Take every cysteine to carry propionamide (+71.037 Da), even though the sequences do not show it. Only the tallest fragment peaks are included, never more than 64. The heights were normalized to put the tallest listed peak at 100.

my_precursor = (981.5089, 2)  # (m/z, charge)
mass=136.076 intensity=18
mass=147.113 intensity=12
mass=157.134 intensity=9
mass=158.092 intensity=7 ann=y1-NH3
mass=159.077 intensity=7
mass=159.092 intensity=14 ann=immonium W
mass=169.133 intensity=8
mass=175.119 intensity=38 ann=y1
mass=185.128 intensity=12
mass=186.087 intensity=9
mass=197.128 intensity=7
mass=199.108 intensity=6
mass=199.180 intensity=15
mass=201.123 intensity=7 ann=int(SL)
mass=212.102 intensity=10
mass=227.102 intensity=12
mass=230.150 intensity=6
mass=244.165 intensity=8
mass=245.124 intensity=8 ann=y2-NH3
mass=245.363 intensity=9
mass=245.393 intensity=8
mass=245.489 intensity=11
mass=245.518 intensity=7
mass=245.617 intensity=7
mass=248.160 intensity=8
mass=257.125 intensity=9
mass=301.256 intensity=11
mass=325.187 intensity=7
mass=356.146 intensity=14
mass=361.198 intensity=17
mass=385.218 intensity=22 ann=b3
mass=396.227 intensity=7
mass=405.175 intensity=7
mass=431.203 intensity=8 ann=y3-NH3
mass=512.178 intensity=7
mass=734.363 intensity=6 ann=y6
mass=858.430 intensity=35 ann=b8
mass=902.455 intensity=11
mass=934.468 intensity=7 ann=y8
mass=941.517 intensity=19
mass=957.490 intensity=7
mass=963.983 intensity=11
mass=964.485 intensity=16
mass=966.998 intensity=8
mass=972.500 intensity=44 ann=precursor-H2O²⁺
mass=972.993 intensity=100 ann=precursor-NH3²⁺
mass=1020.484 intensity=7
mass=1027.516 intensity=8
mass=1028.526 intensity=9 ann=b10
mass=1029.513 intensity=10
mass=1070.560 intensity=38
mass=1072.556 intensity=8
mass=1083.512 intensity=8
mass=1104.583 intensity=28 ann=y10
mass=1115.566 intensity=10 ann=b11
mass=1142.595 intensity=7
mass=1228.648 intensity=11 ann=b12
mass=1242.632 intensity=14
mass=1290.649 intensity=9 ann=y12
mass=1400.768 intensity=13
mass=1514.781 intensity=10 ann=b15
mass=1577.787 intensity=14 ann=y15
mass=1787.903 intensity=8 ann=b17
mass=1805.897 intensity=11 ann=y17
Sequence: RVESSLGEGLSLSQAWSR
Estimated confidence: 99%
Mass error: +3.4 ppm; Cleavages seen: 9 of 17; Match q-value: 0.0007; Neutral mass: 1961.003 Da; Order not fixed by the main ion series: V2-E3, S4-L6, G7-E8, G9-L10, S13-A15, W16-S17

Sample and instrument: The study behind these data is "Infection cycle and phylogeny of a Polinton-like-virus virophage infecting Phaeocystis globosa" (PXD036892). The sample: method: Q Exactive HF. The digesting enzyme was trypsin. Fragmented using HCD.